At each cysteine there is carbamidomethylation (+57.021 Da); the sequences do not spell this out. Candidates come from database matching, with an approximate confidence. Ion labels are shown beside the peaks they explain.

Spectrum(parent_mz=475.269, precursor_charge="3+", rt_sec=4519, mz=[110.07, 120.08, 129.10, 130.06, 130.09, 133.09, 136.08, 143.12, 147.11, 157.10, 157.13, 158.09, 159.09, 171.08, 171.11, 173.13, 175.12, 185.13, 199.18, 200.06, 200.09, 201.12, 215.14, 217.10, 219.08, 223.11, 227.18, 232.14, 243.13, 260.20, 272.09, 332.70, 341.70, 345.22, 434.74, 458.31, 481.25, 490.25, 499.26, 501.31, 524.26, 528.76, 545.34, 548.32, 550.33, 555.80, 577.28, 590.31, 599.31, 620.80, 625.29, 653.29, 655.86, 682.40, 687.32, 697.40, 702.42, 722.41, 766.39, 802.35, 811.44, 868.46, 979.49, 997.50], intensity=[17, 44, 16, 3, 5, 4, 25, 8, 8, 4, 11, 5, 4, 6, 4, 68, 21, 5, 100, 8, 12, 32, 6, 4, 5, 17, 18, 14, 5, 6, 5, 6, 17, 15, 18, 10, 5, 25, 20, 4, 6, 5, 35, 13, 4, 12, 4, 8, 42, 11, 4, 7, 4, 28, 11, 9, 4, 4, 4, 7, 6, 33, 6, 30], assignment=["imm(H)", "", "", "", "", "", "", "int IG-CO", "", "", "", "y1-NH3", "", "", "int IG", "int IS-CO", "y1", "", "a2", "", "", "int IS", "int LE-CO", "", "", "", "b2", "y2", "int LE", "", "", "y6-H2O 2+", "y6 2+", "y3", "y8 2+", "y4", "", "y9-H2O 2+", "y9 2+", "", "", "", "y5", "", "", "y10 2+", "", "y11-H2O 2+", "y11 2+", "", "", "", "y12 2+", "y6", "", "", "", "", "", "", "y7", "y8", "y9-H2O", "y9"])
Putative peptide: LISLEGEHSIIGR
Conf.: 0.99
Calculated monoisotopic mass: 1422.7831 Da; Matched intensity: 68%; Backbone bonds with an ion: 12 of 12; From protein: Superoxide dismutase [Cu-Zn] (A0A076G467); Measured neutral mass: 1422.785 Da; Order not fixed by the main ion series: none

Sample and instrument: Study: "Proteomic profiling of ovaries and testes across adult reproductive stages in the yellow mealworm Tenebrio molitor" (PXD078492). Organism(s): Tenebrio molitor. The study profiles the proteomes of adult yellow mealworm gonads to follow reproductive ageing. Ovaries and testes were taken from one eclosion cohort at 1, 20 and 50 days after eclosion: newly emerged adults, peak oviposition and post-peak. Sample details: material: ovary; time: 1 days post-eclosion. The proteins were cleaved with trypsin. The peptide ions were fragmented by HCD; the mass spectrometer was Q Exactive HF.